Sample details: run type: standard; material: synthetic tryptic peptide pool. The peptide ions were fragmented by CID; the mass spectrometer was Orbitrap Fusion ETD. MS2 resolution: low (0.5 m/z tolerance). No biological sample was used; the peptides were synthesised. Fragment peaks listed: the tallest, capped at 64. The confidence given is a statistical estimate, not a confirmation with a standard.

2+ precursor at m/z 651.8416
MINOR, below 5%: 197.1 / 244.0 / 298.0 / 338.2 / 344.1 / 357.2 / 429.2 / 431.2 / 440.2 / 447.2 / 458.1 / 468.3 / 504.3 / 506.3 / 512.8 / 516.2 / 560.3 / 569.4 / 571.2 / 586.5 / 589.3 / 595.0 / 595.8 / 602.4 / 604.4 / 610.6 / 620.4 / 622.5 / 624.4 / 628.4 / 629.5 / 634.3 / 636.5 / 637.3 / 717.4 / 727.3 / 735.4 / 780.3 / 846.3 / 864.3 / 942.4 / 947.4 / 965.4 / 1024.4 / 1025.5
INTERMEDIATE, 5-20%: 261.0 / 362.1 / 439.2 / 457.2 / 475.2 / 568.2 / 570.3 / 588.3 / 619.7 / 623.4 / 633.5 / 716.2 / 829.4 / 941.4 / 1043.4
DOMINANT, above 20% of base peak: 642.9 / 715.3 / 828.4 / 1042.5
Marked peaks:
mz,ion
338.2,y2 +YR
439.2,y3 +T
568.2,y4 +E
715.3,y5 +F
828.4,y6 +L
941.4,y7 +I
1042.5,y8 +T
261.0,b2 +LM[+15.9949]
362.1,b3 +T
475.2,b4 +I
588.3,b5 +L
735.4,b6 +F
864.3,b7 +E
965.4,b8 +T
1024.4,y8-H2O
244.0,b2-NH3
344.1,b3-H2O
457.2,b4-H2O
570.3,b5-H2O
846.3,b7-H2O
447.2,a4
560.3,a5
642.9,parent-H2O 2+
440.2,y3 isotope
458.1,b4-H2O isotope
569.4,y4 isotope
571.2,b5-H2O isotope
589.3,b5 isotope
716.2,y5 isotope
829.4,y6 isotope
942.4,y7 isotope
1043.4,y8 isotope
Interpretation: LM[+15.9949]TILFETYR [0.99]
Modifications: oxidation on M2 | Molecular formula: C60H95N13O17S | Share of listed intensity explained: 82% | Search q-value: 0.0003 | Observed mass: 1301.669 Da